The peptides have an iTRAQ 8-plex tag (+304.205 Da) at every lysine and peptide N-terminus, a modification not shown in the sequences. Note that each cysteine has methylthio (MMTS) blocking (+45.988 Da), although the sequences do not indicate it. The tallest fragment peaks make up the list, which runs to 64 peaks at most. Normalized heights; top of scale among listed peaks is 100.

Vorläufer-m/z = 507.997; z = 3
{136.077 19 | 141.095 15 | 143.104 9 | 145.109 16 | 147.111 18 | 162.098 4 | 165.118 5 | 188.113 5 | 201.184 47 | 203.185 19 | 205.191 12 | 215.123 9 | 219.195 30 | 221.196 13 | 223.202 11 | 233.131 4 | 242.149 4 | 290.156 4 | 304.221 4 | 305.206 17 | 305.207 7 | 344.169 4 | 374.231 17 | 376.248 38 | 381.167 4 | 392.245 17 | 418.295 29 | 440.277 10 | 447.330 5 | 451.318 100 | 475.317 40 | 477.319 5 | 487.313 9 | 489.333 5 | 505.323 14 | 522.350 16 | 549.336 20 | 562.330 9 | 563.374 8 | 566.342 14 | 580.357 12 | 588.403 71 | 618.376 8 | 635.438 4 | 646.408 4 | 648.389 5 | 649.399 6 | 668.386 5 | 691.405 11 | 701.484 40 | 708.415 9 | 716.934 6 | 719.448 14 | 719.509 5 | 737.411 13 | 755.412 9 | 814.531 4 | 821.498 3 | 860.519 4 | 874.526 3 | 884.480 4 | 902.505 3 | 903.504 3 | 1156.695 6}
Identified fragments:
* 451.318 = y1
* 580.357 = y2
* 708.415 = y3
* 821.498 = y4
* 376.248 = b1
* 475.317 = b2
* 588.403 = b3
* 701.484 = b4
Peptide call: AVLLLQEK (0.99)
PTMs: only the fixed ones
Calculated mass: 1520.9751 Da
Matched intensity: 35%
Cleavages seen: 7 of 7
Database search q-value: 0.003
Order not fixed by the main ion series: none

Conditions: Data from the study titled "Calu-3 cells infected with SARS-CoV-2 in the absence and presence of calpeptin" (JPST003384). The sample comes from Homo sapiens. Sample details: strain: Calu-3; material: cells. The protein sample was treated with trypsin for digestion. Data acquired on TripleTOF 5600.